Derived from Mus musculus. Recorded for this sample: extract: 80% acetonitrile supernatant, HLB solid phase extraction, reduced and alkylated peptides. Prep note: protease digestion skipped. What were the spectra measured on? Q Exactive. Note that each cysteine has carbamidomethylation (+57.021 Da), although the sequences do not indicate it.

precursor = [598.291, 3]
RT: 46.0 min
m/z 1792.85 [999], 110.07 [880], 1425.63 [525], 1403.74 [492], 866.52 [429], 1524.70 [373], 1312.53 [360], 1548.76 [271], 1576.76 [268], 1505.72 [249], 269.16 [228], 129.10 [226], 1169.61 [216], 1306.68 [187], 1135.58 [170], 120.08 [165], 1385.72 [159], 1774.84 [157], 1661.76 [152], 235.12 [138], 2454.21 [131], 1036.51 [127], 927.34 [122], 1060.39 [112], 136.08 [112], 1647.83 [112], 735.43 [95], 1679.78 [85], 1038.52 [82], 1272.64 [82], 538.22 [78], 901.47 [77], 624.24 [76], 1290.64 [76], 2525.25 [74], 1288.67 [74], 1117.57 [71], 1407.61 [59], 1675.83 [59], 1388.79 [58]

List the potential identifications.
{"[Gln->pyro-Glu]-QYDPHTSDGRTAIVHL": "99%"}

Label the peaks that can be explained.
imm. H (110.07), imm. Y (136.08), internal PH (235.12), y2 (269.16), internal PHTSD (538.22), b5 (624.24), y8 (866.52), b8 (927.34), y11 (1169.61), y12-H2O (1288.67), y12 (1306.68), b12 (1312.53), y13-H2O (1385.72), y13 (1403.74), b13-H2O (1407.61), b13 (1425.63), b14 (1524.70), b15 (1661.76), p (1792.85)

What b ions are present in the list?
b5, b8, b12, b13, b14 and b15.

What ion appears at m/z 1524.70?
m/z 1524.70 is labelled b14, which refers to the first 14 residues (QYDPHTSDGRTAIV), charge 1+.

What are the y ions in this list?
y2, y8, y11, y12 and y13.

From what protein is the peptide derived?
Pancreatic alpha-amylase 2a5 (Amy2a5, P00688), residues 16 to 31 (other genes whose proteins hold it: 3).